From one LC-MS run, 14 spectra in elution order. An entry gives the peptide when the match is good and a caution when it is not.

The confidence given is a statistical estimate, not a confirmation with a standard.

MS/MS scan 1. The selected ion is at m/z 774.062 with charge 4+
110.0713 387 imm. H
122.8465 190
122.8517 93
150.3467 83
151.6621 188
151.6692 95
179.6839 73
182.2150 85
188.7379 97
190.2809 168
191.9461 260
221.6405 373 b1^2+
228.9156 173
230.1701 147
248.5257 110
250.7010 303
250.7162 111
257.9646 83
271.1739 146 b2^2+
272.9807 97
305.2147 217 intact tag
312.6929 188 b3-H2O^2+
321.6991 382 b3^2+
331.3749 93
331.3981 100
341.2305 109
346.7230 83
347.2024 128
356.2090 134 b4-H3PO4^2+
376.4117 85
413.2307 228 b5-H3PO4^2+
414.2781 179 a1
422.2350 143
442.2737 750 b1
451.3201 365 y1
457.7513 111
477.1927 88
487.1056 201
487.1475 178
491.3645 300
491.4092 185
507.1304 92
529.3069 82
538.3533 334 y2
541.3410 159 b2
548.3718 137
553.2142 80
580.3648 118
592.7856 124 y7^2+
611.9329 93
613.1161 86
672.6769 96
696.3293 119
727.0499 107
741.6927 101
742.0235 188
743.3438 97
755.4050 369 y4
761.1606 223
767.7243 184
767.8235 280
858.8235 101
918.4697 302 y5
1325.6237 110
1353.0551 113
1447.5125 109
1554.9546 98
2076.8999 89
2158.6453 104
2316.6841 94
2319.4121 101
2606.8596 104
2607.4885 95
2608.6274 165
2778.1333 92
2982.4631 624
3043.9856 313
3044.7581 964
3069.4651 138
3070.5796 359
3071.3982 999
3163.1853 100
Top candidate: [TMTpro]-HVTS[Phospho]NAS[Phospho]DS[Phospho]ESSYHEYGC[Carbamidomethyl]SK[TMTpro] (10%); alternatively [TMTpro]-HVTS[Phospho]NAS[Phospho]DSES[Phospho]SYHEYGC[Carbamidomethyl]SK[TMTpro] (10%); alternatively [TMTpro]-HVTS[Phospho]NASDS[Phospho]ES[Phospho]SYHEYGC[Carbamidomethyl]SK[TMTpro] (10%); alternatively [TMTpro]-HVTS[Phospho]NASDSES[Phospho]S[Phospho]YHEYGC[Carbamidomethyl]SK[TMTpro] (5%); alternatively something unlisted (65%)

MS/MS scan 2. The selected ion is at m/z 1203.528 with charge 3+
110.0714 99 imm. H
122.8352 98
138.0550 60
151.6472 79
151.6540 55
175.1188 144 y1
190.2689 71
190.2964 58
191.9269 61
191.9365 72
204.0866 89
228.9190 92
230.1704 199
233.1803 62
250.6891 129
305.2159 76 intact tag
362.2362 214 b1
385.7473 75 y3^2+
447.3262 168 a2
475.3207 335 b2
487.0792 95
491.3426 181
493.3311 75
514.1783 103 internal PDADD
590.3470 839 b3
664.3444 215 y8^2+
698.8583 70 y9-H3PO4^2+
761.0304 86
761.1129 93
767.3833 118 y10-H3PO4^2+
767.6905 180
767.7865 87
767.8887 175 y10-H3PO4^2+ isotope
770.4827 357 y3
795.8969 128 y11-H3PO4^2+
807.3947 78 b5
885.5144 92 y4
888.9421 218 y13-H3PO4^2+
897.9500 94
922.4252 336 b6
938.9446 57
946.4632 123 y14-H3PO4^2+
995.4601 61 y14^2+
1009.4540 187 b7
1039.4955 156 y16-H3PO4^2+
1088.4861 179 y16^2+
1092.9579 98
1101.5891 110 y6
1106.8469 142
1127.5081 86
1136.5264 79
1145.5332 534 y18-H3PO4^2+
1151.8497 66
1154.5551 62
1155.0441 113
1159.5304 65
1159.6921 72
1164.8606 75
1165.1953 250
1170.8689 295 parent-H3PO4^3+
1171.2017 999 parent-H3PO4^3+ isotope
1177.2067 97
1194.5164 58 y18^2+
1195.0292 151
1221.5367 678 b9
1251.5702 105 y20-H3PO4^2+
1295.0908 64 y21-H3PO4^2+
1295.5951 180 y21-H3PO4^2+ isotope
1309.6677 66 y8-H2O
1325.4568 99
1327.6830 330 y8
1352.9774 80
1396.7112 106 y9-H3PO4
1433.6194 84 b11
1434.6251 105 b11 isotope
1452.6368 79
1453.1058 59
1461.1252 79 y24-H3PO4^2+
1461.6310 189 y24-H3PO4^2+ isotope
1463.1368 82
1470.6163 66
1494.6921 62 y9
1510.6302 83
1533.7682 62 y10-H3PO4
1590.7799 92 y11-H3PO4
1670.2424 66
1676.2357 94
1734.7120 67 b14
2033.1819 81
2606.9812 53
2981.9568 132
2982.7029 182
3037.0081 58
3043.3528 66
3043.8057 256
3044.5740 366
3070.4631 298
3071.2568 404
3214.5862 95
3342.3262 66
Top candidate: [TMTpro]-GLN[Deamidated]GC[Carbamidomethyl]DSPDPDADDSVGHS[Phospho]PESEDK[TMTpro]YR (90%)
Chemical formula: C133[13C]14H225N36[15N]4O61PS | Order taken from the database: G4-C5, P8-D9, P10-D11, A12-D13, S15-H18, P20-E21, S22-E23, K25-Y26

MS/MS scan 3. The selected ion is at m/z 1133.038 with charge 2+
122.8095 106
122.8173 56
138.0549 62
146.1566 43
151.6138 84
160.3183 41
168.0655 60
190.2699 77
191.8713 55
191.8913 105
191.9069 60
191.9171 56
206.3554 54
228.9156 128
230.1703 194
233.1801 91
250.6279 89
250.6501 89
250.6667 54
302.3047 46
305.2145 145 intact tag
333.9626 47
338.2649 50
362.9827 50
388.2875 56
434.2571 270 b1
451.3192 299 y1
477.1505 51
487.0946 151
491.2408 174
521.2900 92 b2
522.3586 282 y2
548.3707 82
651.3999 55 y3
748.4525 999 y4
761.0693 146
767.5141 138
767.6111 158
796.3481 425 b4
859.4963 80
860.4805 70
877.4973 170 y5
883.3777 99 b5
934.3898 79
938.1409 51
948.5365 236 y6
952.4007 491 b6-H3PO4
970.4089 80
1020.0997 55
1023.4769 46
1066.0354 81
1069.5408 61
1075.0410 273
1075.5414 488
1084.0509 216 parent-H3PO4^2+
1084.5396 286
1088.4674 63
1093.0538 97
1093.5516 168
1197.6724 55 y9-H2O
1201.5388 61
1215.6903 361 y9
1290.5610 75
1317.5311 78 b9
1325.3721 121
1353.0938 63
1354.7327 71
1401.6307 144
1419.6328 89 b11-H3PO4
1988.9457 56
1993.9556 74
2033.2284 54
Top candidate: [TMTpro]-ESC[Carbamidomethyl]DSS[Phospho]PGLAEPEAK[TMTpro] (98%)
Chemical formula: C79[13C]14H152N19[15N]4O37PS | Order taken from the database: C3-D4, P7-L9

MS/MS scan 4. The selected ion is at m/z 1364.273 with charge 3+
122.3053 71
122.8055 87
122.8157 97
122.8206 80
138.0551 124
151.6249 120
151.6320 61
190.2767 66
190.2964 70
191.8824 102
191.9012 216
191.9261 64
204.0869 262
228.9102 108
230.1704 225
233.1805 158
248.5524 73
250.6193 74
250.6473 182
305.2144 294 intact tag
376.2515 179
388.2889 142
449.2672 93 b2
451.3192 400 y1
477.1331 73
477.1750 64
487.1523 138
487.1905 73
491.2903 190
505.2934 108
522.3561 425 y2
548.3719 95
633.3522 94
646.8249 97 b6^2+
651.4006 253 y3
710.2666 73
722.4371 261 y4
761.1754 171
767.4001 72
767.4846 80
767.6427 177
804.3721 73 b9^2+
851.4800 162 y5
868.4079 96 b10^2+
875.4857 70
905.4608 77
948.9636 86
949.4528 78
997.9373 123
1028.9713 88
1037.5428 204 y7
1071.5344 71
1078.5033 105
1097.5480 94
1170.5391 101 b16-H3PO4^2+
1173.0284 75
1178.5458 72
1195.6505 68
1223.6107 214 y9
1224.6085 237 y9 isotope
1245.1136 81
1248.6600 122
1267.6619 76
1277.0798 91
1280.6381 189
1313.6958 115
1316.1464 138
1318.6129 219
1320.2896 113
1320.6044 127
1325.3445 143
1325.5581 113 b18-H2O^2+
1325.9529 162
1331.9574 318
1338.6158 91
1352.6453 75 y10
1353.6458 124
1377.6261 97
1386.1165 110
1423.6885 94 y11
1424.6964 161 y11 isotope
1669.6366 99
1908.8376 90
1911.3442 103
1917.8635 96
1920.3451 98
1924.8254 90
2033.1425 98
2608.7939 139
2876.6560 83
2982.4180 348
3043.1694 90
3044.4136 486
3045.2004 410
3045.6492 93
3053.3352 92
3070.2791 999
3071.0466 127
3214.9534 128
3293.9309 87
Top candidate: [TMTpro]-GSS[Phospho]EK[TMTpro]DEGEQEEEEGETEAEGEGEEAEAK[TMTpro] (95%)
Chemical formula: C144[13C]21H260N35[15N]6O76P | Termini: one end was not made by the enzyme | Order taken from the database: G1-S2, S3-D6, E7-E9, E11-E18, G21-E22, G23-E24

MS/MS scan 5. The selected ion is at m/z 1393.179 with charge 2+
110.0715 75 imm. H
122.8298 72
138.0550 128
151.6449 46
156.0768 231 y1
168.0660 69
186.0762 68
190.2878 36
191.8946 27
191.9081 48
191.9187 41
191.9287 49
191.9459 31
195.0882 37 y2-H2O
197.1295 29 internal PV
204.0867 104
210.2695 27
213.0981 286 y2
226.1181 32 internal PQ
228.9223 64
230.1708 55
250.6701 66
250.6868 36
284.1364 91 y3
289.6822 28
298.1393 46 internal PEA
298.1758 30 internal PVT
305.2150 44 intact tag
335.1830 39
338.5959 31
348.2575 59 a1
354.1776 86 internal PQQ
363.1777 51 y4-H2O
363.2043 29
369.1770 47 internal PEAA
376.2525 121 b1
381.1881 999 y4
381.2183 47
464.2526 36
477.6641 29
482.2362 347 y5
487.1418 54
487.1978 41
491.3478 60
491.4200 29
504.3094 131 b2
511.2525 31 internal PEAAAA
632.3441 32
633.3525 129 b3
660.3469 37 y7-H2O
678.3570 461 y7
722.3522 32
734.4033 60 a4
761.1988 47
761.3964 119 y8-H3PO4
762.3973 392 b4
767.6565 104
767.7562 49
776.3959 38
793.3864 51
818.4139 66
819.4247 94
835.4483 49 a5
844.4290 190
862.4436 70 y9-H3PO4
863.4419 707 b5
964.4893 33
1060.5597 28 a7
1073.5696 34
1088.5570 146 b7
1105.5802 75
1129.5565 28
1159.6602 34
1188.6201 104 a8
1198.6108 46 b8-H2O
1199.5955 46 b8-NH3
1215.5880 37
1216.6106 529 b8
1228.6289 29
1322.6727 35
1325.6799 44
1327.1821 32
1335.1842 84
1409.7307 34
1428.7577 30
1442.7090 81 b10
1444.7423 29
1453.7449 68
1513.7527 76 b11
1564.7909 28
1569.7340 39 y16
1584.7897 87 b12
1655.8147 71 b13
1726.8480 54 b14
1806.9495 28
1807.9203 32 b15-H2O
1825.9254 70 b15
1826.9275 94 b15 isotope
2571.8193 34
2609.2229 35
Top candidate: [TMTpro]-AQEETPQQPEAAAAVTT[Phospho]PVTPAGH (98%)
Chemical formula: C110[13C]7H187N30[15N]2O44P | Termini: one end was not made by the enzyme | Order taken from the database: P6-Q7, P9-E10, T16-T17, P18-V19

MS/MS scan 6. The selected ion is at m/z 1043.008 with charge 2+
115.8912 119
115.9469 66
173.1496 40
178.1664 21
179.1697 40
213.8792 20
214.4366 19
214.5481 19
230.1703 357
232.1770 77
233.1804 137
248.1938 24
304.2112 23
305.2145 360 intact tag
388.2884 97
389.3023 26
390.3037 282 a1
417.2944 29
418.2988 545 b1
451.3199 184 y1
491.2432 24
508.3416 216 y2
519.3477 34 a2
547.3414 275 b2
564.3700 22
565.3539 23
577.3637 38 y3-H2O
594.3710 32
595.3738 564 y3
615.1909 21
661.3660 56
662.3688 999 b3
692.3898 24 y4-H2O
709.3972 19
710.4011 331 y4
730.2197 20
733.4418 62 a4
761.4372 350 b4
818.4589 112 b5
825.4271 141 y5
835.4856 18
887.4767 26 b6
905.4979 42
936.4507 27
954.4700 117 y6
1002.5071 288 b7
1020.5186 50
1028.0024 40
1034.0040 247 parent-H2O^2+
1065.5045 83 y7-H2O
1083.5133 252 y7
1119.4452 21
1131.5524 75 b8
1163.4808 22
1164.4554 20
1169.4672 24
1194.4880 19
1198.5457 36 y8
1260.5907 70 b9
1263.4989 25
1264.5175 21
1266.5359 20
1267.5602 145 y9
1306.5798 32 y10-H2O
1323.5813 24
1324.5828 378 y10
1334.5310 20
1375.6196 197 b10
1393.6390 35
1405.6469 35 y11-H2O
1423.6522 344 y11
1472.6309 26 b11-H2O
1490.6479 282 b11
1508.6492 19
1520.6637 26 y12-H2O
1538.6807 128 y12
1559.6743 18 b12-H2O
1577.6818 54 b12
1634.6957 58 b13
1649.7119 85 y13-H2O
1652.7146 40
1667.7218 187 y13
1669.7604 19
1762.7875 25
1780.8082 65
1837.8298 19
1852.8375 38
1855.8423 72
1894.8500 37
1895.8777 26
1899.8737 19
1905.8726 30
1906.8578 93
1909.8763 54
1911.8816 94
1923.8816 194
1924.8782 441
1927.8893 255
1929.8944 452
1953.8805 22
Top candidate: [TMTpro]-IEDVGS[Dehydrated]DEEDDSGK[TMTpro] (80%); alternatively [TMTpro]-IEDVGSD[Dehydrated]EEDDSGK[TMTpro] (5%); alternatively something unlisted (15%)

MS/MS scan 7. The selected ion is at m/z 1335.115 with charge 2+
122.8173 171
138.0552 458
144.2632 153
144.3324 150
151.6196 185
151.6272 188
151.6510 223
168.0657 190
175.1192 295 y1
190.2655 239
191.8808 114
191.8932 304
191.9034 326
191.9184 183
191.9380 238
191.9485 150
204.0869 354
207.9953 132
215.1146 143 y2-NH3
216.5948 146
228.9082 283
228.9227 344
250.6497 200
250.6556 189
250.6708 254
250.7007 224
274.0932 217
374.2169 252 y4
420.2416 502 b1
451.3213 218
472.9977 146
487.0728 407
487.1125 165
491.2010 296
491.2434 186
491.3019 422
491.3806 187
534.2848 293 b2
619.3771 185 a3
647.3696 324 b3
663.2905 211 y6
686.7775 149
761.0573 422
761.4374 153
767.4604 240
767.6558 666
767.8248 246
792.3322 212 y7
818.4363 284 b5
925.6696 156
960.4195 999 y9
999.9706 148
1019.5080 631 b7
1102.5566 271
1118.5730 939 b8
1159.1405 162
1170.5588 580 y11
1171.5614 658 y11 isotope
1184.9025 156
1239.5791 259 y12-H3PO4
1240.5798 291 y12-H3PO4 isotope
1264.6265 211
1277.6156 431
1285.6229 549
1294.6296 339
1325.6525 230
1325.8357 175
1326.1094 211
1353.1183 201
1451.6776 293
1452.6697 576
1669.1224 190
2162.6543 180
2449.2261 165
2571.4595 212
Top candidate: [TMTpro]-DNLGNSNVPDS[Phospho]PIPAEC[Carbamidomethyl]EAAGR as its M+2 isotope (99%)
Chemical formula: C100[13C]7H173N30[15N]2O43PS | Order taken from the database: G4-N5, S6-N7, P9-S11, P12-I13, P14-A15, C17-E18, A19-G21

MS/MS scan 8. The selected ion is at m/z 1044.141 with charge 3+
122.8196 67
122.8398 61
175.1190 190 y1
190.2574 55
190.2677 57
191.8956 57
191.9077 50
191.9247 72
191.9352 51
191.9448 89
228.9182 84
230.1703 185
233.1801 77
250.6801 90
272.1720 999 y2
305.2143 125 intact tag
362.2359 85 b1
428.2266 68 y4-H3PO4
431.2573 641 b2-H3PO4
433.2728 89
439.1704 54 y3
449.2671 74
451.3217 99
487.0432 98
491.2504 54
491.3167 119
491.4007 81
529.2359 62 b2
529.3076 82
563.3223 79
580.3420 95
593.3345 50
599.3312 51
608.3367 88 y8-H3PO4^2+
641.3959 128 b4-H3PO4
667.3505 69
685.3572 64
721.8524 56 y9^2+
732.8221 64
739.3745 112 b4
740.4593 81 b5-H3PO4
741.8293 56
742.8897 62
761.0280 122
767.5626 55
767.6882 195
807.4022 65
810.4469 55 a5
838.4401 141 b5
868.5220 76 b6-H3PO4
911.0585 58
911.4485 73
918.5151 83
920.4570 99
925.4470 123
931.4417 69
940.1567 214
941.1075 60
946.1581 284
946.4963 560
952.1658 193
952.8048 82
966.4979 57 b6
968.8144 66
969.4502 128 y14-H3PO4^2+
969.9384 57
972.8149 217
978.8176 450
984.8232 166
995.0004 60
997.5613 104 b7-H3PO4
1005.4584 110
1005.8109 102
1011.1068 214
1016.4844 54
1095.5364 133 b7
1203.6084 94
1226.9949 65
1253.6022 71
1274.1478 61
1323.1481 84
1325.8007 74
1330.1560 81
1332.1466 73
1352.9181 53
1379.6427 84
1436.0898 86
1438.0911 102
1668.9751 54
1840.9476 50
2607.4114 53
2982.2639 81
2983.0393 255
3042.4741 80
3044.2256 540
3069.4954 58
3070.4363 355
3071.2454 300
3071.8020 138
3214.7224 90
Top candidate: [TMTpro]-GS[Phospho]PIVQEPEEAS[Phospho]EPK[TMTpro]EESS[Phospho]PR (95%)
Chemical formula: C111[13C]14H205N28[15N]4O54P3 | Order taken from the database: P3-I4, P8-S12, E13-S18

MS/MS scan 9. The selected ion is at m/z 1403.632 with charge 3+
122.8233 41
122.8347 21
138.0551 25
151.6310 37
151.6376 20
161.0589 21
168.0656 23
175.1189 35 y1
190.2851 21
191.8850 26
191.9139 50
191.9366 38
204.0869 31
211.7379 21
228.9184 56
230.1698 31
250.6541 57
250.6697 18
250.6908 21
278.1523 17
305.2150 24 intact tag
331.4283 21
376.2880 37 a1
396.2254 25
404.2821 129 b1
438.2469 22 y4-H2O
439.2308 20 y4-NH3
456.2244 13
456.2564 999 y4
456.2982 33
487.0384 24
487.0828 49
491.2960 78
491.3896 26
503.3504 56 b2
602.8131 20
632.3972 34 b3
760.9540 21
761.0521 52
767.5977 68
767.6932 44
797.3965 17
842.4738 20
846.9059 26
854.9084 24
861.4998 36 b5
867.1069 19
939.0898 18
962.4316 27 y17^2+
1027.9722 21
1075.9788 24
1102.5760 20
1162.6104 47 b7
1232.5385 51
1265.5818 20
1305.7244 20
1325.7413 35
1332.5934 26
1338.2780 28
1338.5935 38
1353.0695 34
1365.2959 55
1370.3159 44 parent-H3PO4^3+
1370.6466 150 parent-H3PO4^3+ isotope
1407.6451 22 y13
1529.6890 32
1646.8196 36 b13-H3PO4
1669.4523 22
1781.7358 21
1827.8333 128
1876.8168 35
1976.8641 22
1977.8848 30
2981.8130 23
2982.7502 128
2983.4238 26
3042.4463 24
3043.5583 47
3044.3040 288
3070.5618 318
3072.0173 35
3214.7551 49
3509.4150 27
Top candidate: [TMTpro]-VVETQWDVSSAAS[Phospho]PESPEEC[Carbamidomethyl]ARPEEPASPEDPPSR as its M+2 isotope (40%); alternatively [TMTpro]-VVETQWDVSSAASPES[Phospho]PEEC[Carbamidomethyl]ARPEEPASPEDPPSR as its M+2 isotope (25%); alternatively [TMTpro]-VVETQWDVS[Phospho]SAASPESPEEC[Carbamidomethyl]ARPEEPASPEDPPSR as its M+2 isotope (15%); alternatively [TMTpro]-VVETQWDVSS[Phospho]AASPESPEEC[Carbamidomethyl]ARPEEPASPEDPPSR as its M+2 isotope (10%)

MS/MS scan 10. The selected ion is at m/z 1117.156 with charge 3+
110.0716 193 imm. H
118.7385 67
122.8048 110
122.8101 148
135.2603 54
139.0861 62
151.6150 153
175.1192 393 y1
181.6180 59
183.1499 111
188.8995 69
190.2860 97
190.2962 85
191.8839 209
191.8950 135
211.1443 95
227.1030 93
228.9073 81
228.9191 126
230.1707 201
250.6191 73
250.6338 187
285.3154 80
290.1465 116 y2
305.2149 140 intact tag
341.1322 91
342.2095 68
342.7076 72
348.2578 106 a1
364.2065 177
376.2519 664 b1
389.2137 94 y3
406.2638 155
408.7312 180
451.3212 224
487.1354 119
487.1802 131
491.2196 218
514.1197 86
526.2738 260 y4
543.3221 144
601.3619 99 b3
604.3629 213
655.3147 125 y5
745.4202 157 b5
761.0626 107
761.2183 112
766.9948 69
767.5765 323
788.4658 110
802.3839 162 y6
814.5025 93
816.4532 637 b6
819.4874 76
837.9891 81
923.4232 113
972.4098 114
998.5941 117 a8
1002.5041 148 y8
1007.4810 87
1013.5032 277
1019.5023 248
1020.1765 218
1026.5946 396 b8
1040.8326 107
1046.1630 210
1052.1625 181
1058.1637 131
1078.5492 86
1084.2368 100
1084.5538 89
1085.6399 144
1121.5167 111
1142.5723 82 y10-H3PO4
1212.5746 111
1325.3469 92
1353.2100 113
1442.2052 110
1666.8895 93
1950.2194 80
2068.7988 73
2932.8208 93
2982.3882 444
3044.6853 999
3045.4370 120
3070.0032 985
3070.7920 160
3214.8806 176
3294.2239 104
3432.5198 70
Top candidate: [TMTpro]-APQSGAPLPSS[Phospho]GNEQHS[Phospho]S[Phospho]ASIFEHVDR (40%); alternatively [TMTpro]-APQSGAPLPS[Phospho]SGNEQHS[Phospho]S[Phospho]ASIFEHVDR (40%); alternatively [TMTpro]-APQSGAPLPS[Phospho]S[Phospho]GNEQHSS[Phospho]ASIFEHVDR (10%)

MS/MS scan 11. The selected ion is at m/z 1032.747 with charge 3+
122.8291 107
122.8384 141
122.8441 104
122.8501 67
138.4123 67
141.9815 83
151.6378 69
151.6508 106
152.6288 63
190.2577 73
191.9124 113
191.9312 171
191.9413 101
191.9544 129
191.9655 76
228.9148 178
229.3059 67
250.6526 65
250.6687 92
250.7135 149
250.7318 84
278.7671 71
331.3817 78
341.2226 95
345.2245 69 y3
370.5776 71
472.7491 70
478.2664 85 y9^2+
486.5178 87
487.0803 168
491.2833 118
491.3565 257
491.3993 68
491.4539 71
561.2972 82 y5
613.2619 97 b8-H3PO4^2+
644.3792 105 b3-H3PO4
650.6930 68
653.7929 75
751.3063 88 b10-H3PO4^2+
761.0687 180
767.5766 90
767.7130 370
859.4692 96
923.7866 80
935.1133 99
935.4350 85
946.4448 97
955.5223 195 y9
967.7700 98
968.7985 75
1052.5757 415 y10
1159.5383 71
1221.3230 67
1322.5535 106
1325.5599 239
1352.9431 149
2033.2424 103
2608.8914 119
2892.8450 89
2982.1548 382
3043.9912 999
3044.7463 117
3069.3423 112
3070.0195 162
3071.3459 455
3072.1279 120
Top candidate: [TMTpro]-NRS[Phospho]PSDS[Phospho]DM[Oxidation]EDYS[Phospho]PPPSLSEVAR (35%); alternatively [TMTpro]-NRS[Phospho]PS[Phospho]DSDM[Oxidation]EDYS[Phospho]PPPSLSEVAR (30%); alternatively [TMTpro]-NRSPS[Phospho]DS[Phospho]DM[Oxidation]EDYS[Phospho]PPPSLSEVAR (5%); alternatively something unlisted (30%)

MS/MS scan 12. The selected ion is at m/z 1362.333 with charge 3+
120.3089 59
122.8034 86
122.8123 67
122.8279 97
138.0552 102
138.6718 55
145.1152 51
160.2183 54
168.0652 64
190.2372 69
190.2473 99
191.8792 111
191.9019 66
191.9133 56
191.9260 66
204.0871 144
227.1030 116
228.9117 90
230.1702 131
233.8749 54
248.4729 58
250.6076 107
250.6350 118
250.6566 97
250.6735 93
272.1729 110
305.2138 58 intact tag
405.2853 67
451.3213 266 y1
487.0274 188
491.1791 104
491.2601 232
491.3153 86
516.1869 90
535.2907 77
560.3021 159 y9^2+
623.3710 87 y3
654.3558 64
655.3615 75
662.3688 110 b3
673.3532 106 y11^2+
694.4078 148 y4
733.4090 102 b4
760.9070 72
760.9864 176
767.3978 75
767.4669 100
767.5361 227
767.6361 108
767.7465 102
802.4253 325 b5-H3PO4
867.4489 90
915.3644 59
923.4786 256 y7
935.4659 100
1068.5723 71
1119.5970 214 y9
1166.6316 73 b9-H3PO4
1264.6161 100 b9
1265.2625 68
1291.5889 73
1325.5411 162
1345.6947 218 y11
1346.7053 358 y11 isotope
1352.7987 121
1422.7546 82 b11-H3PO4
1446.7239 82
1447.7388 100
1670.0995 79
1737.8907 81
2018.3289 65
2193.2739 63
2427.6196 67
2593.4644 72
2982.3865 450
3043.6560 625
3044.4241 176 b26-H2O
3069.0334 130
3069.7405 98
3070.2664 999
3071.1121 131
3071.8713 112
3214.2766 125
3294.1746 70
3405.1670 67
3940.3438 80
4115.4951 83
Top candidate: [TMTpro]-VEEAS[Phospho]PPAVQQPTDPAS[Phospho]PTVATTPEPVGGDAGDK[TMTpro] as its M+1 isotope (55%); alternatively [TMTpro]-VEEAS[Phospho]PPAVQQPTDPASPTVATT[Phospho]PEPVGGDAGDK[TMTpro] as its M+1 isotope (10%); alternatively [TMTpro]-VEEAS[Phospho]PPAVQQPT[Phospho]DPASPTVATTPEPVGGDAGDK[TMTpro] as its M+1 isotope (10%); alternatively [TMTpro]-VEEAS[Phospho]PPAVQQPTDPASPT[Phospho]VATTPEPVGGDAGDK[TMTpro] as its M+1 isotope (5%); alternatively something unlisted (20%)

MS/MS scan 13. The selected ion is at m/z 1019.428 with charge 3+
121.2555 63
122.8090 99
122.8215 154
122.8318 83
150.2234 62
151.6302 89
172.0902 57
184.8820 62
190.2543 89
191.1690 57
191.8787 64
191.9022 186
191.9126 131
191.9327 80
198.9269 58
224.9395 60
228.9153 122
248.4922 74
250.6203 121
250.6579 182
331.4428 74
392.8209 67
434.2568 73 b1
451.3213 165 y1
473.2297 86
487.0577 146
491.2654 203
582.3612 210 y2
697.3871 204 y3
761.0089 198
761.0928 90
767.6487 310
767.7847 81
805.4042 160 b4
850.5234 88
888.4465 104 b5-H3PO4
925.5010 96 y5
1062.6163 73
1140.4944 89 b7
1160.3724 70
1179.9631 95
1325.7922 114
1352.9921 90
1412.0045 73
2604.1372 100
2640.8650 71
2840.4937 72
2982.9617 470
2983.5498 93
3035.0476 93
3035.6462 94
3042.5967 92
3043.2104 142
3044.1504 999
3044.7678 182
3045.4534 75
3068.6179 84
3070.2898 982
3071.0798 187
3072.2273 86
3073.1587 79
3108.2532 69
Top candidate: [TMTpro]-EENQT[Phospho]GPTTT[Phospho]PS[Phospho]DTQDLDMK[TMTpro] (25%); alternatively [TMTpro]-EENQT[Phospho]GPTT[Phospho]T[Phospho]PSDTQDLDMK[TMTpro] (15%); alternatively [TMTpro]-EENQT[Phospho]GPTTT[Phospho]PSDT[Phospho]QDLDMK[TMTpro] (15%); alternatively [TMTpro]-EENQT[Phospho]GPT[Phospho]TT[Phospho]PSDTQDLDMK[TMTpro] (10%); alternatively something unlisted (35%)

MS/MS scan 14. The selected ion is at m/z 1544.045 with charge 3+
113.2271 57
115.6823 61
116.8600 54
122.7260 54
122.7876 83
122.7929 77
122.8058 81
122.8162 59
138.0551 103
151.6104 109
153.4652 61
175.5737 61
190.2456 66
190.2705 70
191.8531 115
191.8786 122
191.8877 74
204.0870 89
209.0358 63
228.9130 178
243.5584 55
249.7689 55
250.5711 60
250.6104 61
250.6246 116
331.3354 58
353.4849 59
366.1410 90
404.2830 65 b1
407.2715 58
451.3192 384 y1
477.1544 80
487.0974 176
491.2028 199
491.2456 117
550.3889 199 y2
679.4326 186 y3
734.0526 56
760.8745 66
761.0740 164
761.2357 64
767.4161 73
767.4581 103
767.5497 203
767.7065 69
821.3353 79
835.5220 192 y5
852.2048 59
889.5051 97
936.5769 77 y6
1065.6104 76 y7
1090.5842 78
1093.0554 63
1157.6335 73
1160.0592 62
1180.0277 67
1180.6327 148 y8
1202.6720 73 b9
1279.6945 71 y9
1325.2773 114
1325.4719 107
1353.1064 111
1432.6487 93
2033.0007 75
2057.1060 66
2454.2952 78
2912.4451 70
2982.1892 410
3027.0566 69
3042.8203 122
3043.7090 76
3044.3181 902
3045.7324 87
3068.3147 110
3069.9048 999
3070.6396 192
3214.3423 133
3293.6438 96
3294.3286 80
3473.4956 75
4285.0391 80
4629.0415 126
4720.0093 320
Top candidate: [TMTpro]-VQGEAVSNIQENTQT[Phospho]PTVQEES[Phospho]EEEEVDETGVEVK[TMTpro] as its M+1 isotope (20%); alternatively [TMTpro]-VQGEAVSNIQENT[Phospho]QT[Phospho]PTVQEESEEEEVDETGVEVK[TMTpro] as its M+1 isotope (15%); alternatively [TMTpro]-VQGEAVSNIQENTQT[Phospho]PT[Phospho]VQEESEEEEVDETGVEVK[TMTpro] as its M+1 isotope (15%); alternatively [TMTpro]-VQGEAVSNIQENT[Phospho]QTPTVQEES[Phospho]EEEEVDETGVEVK[TMTpro] as its M+1 isotope (5%); alternatively something unlisted (45%)

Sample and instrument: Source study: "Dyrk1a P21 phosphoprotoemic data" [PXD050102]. The sample analysed here came from Mus musculus. The sample: material: whole brain; time: postnatal day 21; extract: phosphopeptide immunoaffinity enrichment. Peptides were produced with trypsin as the protease. Instrument = Orbitrap Fusion; fragmentation = HCD.